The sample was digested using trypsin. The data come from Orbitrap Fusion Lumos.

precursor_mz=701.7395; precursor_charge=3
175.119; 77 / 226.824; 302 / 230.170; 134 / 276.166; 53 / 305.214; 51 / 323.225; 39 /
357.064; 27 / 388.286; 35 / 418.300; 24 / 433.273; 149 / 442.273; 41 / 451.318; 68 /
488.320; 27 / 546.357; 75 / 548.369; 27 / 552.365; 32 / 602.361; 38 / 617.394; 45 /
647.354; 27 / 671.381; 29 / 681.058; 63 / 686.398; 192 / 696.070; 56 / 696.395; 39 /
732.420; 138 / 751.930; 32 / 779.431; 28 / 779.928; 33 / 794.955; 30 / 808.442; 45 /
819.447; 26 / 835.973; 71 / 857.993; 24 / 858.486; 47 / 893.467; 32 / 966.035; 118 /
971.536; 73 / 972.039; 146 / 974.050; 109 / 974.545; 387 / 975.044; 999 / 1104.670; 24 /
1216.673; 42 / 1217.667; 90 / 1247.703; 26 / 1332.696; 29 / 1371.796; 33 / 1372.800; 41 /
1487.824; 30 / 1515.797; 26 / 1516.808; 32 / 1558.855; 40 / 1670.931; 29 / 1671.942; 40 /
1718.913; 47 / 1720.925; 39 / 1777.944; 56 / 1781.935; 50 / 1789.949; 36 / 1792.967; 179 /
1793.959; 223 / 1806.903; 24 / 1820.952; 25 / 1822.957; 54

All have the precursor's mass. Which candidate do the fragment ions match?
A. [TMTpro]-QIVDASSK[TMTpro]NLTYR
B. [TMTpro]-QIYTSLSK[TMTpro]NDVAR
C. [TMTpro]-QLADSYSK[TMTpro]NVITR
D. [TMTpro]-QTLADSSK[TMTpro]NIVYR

The peptide is [TMTpro]-QLADSYSK[TMTpro]NVITR (C). The number of matched b and y ions is 6 for A, 6 for B, 15 for C and 4 for D.

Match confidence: 99%
Fragment ions: y1 175.119, y2 276.166, cleaved tag 305.214, b1 433.273, y4 488.320, b2 546.357, y5 602.361, b3 617.394, y9^2+ 686.398, prec-NH3^3+ 696.070, b4 732.420, y11^2+ 779.431, y11^2+ isotope 779.928, b9^2+ 808.442, b5 819.447, y12^2+ 835.973, y7-NH3 1104.670, y9 1371.796, y9 isotope 1372.800, y12 1670.931, y12 isotope 1671.942